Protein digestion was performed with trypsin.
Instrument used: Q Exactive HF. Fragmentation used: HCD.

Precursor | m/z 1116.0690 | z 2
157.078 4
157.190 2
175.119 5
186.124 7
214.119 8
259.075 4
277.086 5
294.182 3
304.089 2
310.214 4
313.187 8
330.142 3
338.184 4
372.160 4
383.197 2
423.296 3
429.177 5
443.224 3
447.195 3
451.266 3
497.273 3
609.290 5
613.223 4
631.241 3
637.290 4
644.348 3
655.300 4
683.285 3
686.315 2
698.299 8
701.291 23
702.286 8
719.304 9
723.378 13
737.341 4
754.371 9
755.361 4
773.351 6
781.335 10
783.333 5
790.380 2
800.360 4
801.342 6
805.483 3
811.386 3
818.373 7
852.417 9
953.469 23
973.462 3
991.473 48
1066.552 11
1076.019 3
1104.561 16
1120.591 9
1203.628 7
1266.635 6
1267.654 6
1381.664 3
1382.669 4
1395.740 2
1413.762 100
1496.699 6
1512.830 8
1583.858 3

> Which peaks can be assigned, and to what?
  294.182 y2 +FK
  609.290 y5 +EAD
  781.335 y7 +GD
  991.473 y9 +PI
  1104.561 y10 +L
  1203.628 y11 +V
  1413.762 y13 +PI
  1512.830 y14 +V
  1583.858 y15 +A
  277.086 b2 +EM[Oxidation]
  447.195 b4 +LG
  719.304 b7 +SNA
  818.373 b8 +V
  973.462 y9-H2O
  1395.740 y13-H2O
  259.075 b2-H2O
  372.160 b3-H2O
  429.177 b4-H2O
  631.241 b6-NH3
  701.291 b7-H2O
  702.286 b7-NH3
  754.371 b8-CH4SO
  800.360 b8-H2O
  801.342 b8-NH3
  790.380 a8
  310.214 internal VPI
  330.142 internal GSNA
  423.296 internal PIVL

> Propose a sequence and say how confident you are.
- EM[Oxidation]LGSNAVPIVLPIGDEADFK	99%

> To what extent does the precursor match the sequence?
Calculated m/z: 1116.0668; error: +1.9 ppm.